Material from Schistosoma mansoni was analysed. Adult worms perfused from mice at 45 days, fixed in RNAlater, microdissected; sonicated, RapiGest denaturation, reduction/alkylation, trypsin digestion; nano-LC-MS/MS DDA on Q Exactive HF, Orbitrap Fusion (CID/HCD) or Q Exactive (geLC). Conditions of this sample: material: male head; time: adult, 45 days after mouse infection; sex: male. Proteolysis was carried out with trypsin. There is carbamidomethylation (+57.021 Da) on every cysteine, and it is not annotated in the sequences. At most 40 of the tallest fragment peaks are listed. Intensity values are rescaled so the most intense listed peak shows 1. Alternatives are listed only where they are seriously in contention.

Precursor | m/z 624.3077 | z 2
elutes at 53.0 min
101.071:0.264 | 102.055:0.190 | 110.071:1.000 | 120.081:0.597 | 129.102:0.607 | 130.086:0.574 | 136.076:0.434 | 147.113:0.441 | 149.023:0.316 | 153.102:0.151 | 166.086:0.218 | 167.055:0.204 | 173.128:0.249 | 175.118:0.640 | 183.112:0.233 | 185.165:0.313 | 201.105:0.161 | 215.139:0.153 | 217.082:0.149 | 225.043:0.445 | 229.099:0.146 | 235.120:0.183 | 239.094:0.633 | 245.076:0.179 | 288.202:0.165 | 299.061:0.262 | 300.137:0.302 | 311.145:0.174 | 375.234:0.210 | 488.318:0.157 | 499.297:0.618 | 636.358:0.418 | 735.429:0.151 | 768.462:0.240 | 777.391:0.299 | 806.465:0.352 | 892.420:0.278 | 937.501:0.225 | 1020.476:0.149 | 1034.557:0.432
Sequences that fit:
#1 LNQDCELSIR, probability 90%
Mods: only the fixed ones
Molecular formula: C50H86N16O19S
Precursor mass error: +2.6 ppm
Bonds covered: 7 of 9
Order not fixed by the main ion series: L1-N2, C5-E6
Peak labels: 101.071 [immonium Q]; 102.055 [immonium E]; 175.118 [y(1)]; 288.202 [y(2)]; 375.234 [y(3)]; 488.318 [y(4)]; 777.391 [y(6)]; 892.420 [y(7)]; 1020.476 [y(8)]